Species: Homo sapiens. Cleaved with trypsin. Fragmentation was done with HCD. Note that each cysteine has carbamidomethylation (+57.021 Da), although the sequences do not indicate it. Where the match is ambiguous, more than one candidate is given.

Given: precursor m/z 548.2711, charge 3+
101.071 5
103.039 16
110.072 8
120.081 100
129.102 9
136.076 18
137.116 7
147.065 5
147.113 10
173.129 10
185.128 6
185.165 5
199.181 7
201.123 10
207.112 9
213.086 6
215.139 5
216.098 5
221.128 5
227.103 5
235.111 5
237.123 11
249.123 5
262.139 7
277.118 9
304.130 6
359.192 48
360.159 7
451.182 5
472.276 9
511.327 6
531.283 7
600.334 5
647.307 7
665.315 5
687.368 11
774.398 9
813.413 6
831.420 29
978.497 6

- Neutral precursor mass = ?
  The neutral mass is 1641.791 Da, from (m/z − 1.00728) × 3.

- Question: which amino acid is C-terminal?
  That is lysine (K).

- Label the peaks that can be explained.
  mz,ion
120.081,Imm-F
359.192,y3
831.420,y8
687.368,y6
147.113,y1
201.123,b2
173.129,a2
472.276,y4
774.398,y7
129.102,y1-H2O
277.118,int. FE
262.139,y2
647.307,b6-H2O
213.086,int. PD
813.413,y8-H2O
978.497,y9
451.182,int. SSFE
665.315,b6
221.128,int. TF-CO
600.334,y5
101.071,Imm-Q
249.123,int. TF
216.098,int. SQ

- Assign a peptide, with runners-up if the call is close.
  #1 ISSFETFGSSQLPDK - 0.99

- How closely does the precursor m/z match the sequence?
  Computed m/z 548.2701, giving +1.7 ppm error.

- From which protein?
  Pro-interleukin-16 (IL16, Q14005), residues 843 to 857.

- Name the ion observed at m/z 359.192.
  The peak at m/z 359.192 is assigned to y3, which represents the last 3 residues (PDK), charge 1+.